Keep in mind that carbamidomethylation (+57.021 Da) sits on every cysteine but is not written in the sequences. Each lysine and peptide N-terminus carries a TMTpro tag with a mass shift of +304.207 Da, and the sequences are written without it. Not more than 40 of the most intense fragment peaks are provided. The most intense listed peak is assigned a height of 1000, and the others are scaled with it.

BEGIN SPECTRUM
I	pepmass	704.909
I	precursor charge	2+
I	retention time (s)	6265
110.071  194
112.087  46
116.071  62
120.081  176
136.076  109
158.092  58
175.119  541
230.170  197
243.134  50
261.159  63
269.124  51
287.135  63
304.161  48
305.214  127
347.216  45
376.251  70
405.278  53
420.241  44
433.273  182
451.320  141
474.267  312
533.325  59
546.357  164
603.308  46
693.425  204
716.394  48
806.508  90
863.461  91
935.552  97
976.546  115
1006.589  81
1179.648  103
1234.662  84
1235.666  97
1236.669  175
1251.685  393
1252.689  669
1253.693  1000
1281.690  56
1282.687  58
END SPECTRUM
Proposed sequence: QLFLEAVER
ID confidence: 0.99
Also possible: none in contention
PTMs: only the fixed ones | Protein match: Transport and Golgi organization protein 2 homolog (TANGO2, Q6ICL3) | Organism: Homo sapiens | Neutral mass: 1407.803 Da | Order not fixed by the main ion series: none
Explained peaks:
ion	m/z
y1	175.119
y2	304.161
y4	474.267
y5	603.308
y6	716.394
y7	863.461
y8	976.546
b1	433.273
b2	546.357
b3	693.425
b4	806.508
b5	935.552
b6	1006.589
y1-NH3	158.092
y2-NH3	287.135
a1	405.278
immonium R-NH3	112.087
immonium F	120.081
intact tag	305.214

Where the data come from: In terms of species, the sample is from Homo sapiens. Proteolysis: trypsin. Spectra were recorded on Orbitrap Exploris 480 using HCD fragmentation.